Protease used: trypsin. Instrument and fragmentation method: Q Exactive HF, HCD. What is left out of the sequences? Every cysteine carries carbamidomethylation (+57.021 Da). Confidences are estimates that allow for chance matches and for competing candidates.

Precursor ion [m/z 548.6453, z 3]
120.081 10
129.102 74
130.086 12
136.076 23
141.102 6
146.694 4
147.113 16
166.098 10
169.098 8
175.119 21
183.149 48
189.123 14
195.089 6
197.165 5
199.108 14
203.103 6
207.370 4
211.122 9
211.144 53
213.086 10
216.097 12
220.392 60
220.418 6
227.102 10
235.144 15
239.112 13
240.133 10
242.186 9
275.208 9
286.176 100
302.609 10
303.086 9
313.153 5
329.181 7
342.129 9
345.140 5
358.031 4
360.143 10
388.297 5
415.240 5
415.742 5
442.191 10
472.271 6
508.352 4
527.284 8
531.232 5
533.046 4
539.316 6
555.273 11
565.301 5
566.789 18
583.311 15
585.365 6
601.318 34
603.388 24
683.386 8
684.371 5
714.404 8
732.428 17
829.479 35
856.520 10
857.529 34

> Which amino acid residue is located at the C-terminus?
Lysine, symbol K.

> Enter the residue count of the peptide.
It contains 14 residues.

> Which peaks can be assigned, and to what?
y1-H2O+ 129.102
y1-NH3+ 130.086
y1+ 147.113
a2+ 203.103
b2-H2O+ 213.086
y2+ 275.208
internal SQL 329.181
b3-H2O+ 342.129
internal ESQ 345.140
b3+ 360.143
y3+ 388.297
y7++ 415.240
y7++ isotope 415.742
internal PESQ 442.191
b5-H2O+ 583.311
y5-H2O+ 585.365
b5+ 601.318
y5+ 603.388
b6+ 714.404
y6+ 732.428
y7+ 829.479

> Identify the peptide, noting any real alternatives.
(+42.01)-STEKILTPESQLKK
ID confidence: confident, 99%
Not ruled out: none